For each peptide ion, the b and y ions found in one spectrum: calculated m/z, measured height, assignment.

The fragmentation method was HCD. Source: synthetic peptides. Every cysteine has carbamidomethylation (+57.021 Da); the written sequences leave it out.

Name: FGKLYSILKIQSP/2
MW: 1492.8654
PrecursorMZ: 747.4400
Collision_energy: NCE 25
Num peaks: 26
116.0706 120 y1
203.1026 300 y2
331.1612 90 y3
333.1921 170 b3
444.2453 40 y4
446.2762 300 b4
572.3402 150 y5
581.3475 50 y10²⁺
582.3630 40 b10²⁺
609.3395 220 b5
645.3950 110 y11²⁺
646.3923 330 b11²⁺
673.9058 40 y12²⁺
685.4243 150 y6
689.9083 999 b12²⁺
696.3715 80 b6
798.5084 50 y7
809.4556 130 b7
885.5404 180 y8
922.5397 150 b8
1048.6038 180 y9
1050.6346 70 b9
1161.6877 80 y10
1163.7188 120 b10
1291.7772 130 b11
1378.8093 40 b12

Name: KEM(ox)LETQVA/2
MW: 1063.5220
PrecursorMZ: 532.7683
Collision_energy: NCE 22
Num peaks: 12
189.1234 210 y2
317.1819 10 y3
374.6809 30 b6²⁺
405.1802 20 b3
418.2296 30 y4
438.7102 280 b7²⁺
488.2444 350 b8²⁺
518.2643 40 b4
647.3069 160 b5
748.3546 70 b6
876.4131 999 b7
975.4816 40 b8

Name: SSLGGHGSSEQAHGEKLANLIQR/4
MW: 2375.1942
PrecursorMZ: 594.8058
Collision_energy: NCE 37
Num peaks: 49
175.0713 372 b2
175.1190 414 y1
208.6344 21 y3²⁺
288.1554 32 b3
303.1775 510 y2
345.1768 21 b4
416.2616 999 y3
426.9141 117 y11³⁺
450.5931 21 y12³⁺
478.3060 85 y8²⁺
517.2379 21 b16³⁺
529.3456 638 y4
539.2573 128 b6
565.3042 21 y15³⁺
571.3380 202 y10²⁺
594.3149 53 y16³⁺
596.2787 106 b7
613.3220 64 y17³⁺
639.8675 606 y11²⁺
643.3886 808 y5
646.7844 53 b14²⁺
659.0083 244 y18³⁺
675.3860 159 y12²⁺
678.0155 53 y19³⁺
683.3107 64 b8
692.0153 64 b21³⁺
697.0226 255 y20³⁺
711.3057 128 b15²⁺
714.4257 861 y6
734.7173 128 y21³⁺
739.4153 74 y13²⁺
763.7280 53 y22³⁺
770.3428 42 b9
775.3531 96 b16²⁺
803.9366 42 y14²⁺
827.5098 478 y7
831.8951 53 b17²⁺
847.4526 138 y15²⁺
867.4137 96 b18²⁺
890.9686 96 y16²⁺
899.3854 117 b10
919.4794 500 y17²⁺
924.4352 74 b19²⁺
955.6047 213 y8
1027.4440 74 b11
1084.6473 106 y9
1098.4811 106 b12
1141.6688 361 y10
1278.7277 64 y11

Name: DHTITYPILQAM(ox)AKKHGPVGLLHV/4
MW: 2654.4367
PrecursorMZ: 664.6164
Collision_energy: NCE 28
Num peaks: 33
118.0863 366 y1
253.0931 999 b2
255.1452 400 y2
354.1408 333 b3
368.2292 100 y3
396.2423 67 y8²⁺
414.6980 400 b7²⁺
464.7718 100 y9²⁺
467.2249 100 b4
471.2400 100 b8²⁺
527.7820 67 b9²⁺
534.6364 166 y15³⁺
538.3348 67 y5
568.2725 233 b5
572.3310 200 y16³⁺
592.8668 100 y11²⁺
641.3366 200 b17³⁺
642.3766 699 y18³⁺
696.7311 133 y19³⁺
701.9030 166 y13²⁺
730.4136 100 y20³⁺
731.3359 633 b6
737.4216 500 y14²⁺
768.1083 133 y21³⁺
791.4774 100 y8
801.1069 300 b22³⁺
801.4509 733 y15²⁺
857.9929 766 y16²⁺
941.4727 333 b8
963.0613 466 y18²⁺
1054.5568 100 b9
1056.6312 100 y10
1095.1168 133 y20²⁺

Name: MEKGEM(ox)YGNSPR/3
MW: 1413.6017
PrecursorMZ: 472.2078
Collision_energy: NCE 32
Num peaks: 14
175.1190 180 y1
261.0904 100 b2
272.1717 180 y2
359.2037 190 y3
361.6460 30 b6²⁺
473.2467 460 y4
530.2681 999 y5
577.7666 280 y10²⁺
642.2879 200 y11²⁺
693.3315 370 y6
722.2848 140 b6
840.3669 60 y7
969.4095 50 y8
1026.4309 130 y9

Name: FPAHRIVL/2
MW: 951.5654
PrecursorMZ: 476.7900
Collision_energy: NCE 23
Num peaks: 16
132.1019 40 y1
231.1703 30 y2
245.1284 110 b2
316.1656 50 b3
319.2108 30 y5²⁺
354.7294 100 y6²⁺
361.7085 70 b6²⁺
403.2558 999 y7²⁺
411.2427 410 b7²⁺
453.2245 30 b4
500.3555 50 y4
609.3256 20 b5
637.4144 150 y5
708.4515 350 y6
722.4097 40 b6
805.5043 100 y7

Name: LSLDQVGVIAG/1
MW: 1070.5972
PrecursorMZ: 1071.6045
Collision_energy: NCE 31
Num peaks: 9
201.1234 490 b2
260.1605 100 y3
314.2074 120 b3
429.2344 789 b4
557.2930 839 b5
656.3614 789 b6
713.3828 929 b7
812.4512 999 b8
925.5353 150 b9

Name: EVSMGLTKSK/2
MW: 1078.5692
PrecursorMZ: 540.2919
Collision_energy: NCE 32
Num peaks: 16
147.1128 70 y1
229.1183 250 b2
234.1448 170 y2
316.1503 110 b3
317.2001 20 y6²⁺
362.2398 130 y3
382.7204 110 y7²⁺
426.2364 320 y8²⁺
463.2875 290 y4
475.7706 90 y9²⁺
576.3715 120 y5
633.3930 849 y6
764.4335 230 y7
851.4655 999 y8
933.4710 20 b9
950.5339 20 y9

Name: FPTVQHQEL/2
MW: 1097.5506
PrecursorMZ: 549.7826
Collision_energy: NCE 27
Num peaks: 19
132.1019 70 y1
245.1284 180 b2
261.1445 30 y2
346.1761 100 b3
389.2031 50 y3
419.7140 180 b7²⁺
427.7220 20 y7²⁺
445.2445 30 b4
476.2484 999 y8²⁺
484.2352 400 b8²⁺
526.2620 160 y4
573.3031 30 b5
654.3206 110 y5
710.3621 100 b6
753.3890 150 y6
838.4206 120 b7
854.4366 480 y7
951.4894 220 y8
967.4632 40 b8

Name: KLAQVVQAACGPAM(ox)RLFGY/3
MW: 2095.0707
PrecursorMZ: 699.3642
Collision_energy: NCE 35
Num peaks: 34
182.0812 999 y1
239.1026 719 y2
242.1863 80 b2
270.6788 20 b5²⁺
313.2234 60 b3
320.2130 190 b6²⁺
384.2423 280 b7²⁺
386.1711 140 y3
419.7609 290 b8²⁺
441.2820 120 b4
455.2794 60 b9²⁺
485.7444 440 y8²⁺
514.2551 150 y9²⁺
535.2948 20 b10²⁺
540.3504 549 b5
594.2704 90 y10²⁺
639.4188 539 b6
655.3562 180 y5
767.4774 370 b7
799.4187 120 b15²⁺
802.3916 160 y6
838.5145 380 b8
855.9608 90 b16²⁺
873.4287 150 y7
909.5516 300 b9
929.4949 50 b17²⁺
958.0057 30 b18²⁺
970.4815 300 y8
1027.5029 370 y9
1069.5823 30 b10
1126.6038 70 b11
1187.5336 190 y10
1258.5707 30 y11
1329.6078 20 y12

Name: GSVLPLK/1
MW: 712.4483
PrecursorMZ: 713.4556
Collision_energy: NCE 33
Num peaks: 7
147.1128 150 y1
244.1292 170 b3
260.1969 90 y2
357.2496 999 y3
454.2660 50 b5
470.3337 120 y4
567.3501 20 b6

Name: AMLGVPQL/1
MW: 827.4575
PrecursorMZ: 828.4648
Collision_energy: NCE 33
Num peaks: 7
203.0849 50 b2
260.1605 90 y2
316.1689 30 b3
357.2133 999 y3
373.1904 130 b4
456.2816 20 y4
472.2588 30 b5

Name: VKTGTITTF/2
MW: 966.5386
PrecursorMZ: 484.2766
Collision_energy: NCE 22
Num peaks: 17
166.0863 999 y1
228.1707 460 b2
267.1339 879 y2
329.2183 50 b3
351.2133 40 b7²⁺
368.1816 260 y3
386.2398 30 b4
401.7371 80 b8²⁺
434.7424 10 y8²⁺
481.2657 50 y4
487.2875 80 b5
600.3715 380 b6
639.3348 30 y6
701.4192 649 b7
740.3825 529 y7
802.4669 819 b8
868.4775 210 y8

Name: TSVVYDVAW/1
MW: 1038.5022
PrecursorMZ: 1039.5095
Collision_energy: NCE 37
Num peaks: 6
189.0870 435 b2
205.0972 179 y1
276.1343 154 y2
288.1554 999 b3
387.2238 282 b4
665.3141 26 b6